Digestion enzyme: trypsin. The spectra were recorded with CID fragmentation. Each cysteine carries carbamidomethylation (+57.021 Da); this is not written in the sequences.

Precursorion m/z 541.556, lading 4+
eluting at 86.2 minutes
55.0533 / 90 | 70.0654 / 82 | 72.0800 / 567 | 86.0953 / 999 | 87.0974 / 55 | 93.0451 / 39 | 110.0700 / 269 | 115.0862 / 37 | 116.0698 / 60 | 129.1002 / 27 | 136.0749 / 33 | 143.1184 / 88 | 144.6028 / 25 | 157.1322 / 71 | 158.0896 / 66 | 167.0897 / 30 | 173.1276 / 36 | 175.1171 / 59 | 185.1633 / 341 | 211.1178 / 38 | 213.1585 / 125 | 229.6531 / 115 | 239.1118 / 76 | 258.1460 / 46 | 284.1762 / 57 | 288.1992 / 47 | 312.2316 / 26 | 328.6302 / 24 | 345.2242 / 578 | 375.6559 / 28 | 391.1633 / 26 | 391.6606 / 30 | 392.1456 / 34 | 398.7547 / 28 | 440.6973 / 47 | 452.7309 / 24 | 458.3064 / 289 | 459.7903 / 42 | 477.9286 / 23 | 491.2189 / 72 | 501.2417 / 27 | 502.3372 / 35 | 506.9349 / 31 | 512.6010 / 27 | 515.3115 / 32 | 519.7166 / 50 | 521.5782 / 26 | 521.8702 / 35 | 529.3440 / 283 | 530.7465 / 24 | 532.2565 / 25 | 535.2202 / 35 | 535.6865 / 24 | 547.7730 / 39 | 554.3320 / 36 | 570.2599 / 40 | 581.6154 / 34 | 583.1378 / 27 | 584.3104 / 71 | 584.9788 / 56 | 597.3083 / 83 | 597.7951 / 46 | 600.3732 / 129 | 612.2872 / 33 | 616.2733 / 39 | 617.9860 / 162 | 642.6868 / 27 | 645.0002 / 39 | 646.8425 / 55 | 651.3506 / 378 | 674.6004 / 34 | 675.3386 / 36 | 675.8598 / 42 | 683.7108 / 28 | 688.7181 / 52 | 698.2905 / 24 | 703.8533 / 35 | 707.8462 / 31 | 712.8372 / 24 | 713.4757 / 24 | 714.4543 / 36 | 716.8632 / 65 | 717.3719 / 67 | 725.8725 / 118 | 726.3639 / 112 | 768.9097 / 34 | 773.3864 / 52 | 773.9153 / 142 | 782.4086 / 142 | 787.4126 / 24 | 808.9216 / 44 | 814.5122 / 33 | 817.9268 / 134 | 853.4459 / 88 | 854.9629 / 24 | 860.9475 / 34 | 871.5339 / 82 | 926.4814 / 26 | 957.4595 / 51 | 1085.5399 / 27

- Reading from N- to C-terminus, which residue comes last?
  Arginine [R].

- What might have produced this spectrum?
  VLVTHYDLDHVGTLAALGLR
Estimated probability: 0.99
Alternative assignments: none found

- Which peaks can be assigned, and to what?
  72.08 is imm. V; 86.10 is imm. L/I; 87.10 is imm. L/I 13C; 110.07 is imm. H; 136.07 is imm. Y; 144.60 is y(2)^2; 158.09 is y(1)-NH3; 175.12 is y(1); 185.16 is a(2); 211.12 is int. TH-CO; 213.16 is b(2); 239.11 is int. TH; 258.15 is int. VGT; 288.20 is y(2); 312.23 is b(3); 345.22 is y(3); 398.75 is y(8)-H2O^2; 458.31 is y(4); 501.24 is int. VTHY; 529.34 is y(5); 554.33 is y(11)^2; 584.31 is y(16)^3; 597.31 is b(10)^2; 600.37 is y(6); 617.99 is y(17)^3; 646.84 is b(11)^2; 675.34 is b(12)^2; 688.72 is y(19)^3; 713.48 is y(7); 716.86 is b(13)-H2O^2; 725.87 is b(13)^2; 782.41 is b(14)^2; 808.92 is b(15)-H2O^2; 814.51 is y(8); 817.93 is b(15)^2; 853.45 is b(16)^2; 871.53 is y(9); 926.48 is y(17)^2

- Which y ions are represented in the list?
  y1, y2, y3, y4, y5, y6, y7, y8, y9, y11, y16, y17 and y19.

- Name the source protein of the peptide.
  MBL fold metallo-hydrolase (gloB, I3R3E3), residues 58 to 77.

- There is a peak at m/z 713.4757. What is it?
  Ion: y(7). m/z: 713.4757. Corresponds to the last 7 residues (LAALGLR), charge 1+.

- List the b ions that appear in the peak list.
  b2, b3, b10, b11, b12, b13, b14, b15 and b16.